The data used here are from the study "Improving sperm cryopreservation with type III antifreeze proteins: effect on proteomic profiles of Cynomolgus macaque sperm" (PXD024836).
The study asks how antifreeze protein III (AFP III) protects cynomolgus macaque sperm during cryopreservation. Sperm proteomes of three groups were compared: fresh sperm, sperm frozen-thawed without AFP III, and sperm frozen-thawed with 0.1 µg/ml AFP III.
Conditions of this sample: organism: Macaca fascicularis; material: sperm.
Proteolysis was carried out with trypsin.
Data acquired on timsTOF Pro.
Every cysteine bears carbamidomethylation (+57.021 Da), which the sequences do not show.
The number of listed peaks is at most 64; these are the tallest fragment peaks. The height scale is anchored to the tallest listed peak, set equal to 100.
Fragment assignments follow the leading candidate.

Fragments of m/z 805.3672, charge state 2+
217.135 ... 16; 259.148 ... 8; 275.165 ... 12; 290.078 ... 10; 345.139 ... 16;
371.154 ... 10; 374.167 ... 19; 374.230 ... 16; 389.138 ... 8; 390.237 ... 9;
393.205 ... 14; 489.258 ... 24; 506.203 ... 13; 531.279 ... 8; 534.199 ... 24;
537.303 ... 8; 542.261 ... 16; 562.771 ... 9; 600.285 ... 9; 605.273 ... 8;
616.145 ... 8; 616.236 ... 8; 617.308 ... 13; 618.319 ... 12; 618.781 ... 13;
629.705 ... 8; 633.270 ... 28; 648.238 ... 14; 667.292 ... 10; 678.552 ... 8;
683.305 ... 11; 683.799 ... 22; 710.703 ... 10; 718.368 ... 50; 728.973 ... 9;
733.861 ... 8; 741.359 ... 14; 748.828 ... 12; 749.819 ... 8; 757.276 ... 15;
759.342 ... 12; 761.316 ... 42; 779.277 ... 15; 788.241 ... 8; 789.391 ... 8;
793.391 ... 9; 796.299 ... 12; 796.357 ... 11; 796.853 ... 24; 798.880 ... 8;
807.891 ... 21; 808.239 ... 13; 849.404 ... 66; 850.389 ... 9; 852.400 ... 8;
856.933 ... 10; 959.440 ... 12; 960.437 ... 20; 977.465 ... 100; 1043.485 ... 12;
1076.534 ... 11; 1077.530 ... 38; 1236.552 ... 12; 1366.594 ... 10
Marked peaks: {"977.465": "y8", "849.404": "y7", "718.368": "y6", "761.316": "b6", "633.270": "b5", "796.853": "precursor-NH3++", "534.199": "b4", "489.258": "y4", "960.437": "y8-NH3", "374.167": "b3", "374.230": "y3", "217.135": "a2", "345.139": "TQD internal", "506.203": "a4", "618.781": "y10++", "617.308": "y5", "748.828": "y12++", "275.165": "y2", "959.440": "y8-H2O", "1236.552": "y10", "1076.534": "y9", "683.305": "y11++", "796.357": "precursor-H2O++", "290.078": "EC internal", "600.285": "y5-NH3", "605.273": "a5"}
Proposed peptide: LMECVQMTQDVQK 0.99
Modifications: only the fixed ones; Formula: C65H112N18O23S3; Calculated monoisotopic mass: 1608.7310 Da; Cleavages seen: 11 of 12; Observed mass: 1608.720 Da; Termini: one end was not made by the enzyme